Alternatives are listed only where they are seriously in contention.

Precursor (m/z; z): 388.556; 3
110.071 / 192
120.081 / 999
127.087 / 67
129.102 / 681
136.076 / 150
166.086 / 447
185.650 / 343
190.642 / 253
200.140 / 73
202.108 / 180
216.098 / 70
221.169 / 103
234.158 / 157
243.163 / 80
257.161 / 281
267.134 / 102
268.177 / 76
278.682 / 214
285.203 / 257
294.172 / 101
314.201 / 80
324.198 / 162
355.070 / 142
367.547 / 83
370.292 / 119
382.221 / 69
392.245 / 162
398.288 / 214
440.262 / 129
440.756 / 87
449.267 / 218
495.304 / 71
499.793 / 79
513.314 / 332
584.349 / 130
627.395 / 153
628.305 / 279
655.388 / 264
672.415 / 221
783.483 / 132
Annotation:
166.086 → y1
267.134 → y2
285.203 → b2
398.288 → b3
513.314 → b4
257.161 → b4 2+
584.349 → b5
655.388 → b6
783.483 → b7
392.245 → b7 2+
449.267 → b8 2+
499.793 → b9 2+
268.177 → b2-NH3
190.642 → b3-H2O 2+
495.304 → b4-H2O
440.262 → b8-H2O 2+
440.756 → b8-NH3 2+
370.292 → a3
627.395 → a6
200.140 → internal AK
216.098 → internal NT
120.081 → immonium F
Assignment: RKIDAAKNTF
Reliability: near certain
Next best: n/a
Mods: none
Formula: C51H86N16O15
Monoisotopic mass: 1162.6459 Da
Share of listed intensity explained: 58%
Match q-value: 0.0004
Species: Homo sapiens
Neutral mass: 1162.646 Da
Order not fixed by the main ion series: R1-K2

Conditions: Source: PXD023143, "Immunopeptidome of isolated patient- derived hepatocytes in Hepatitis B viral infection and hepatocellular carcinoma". Sample species: Homo sapiens. Sample details: extract: HLA-I bound peptides (immunoprecipitation). Which protease was used? None; the peptides were measured undigested. Acquired on Orbitrap Fusion Lumos with HCD.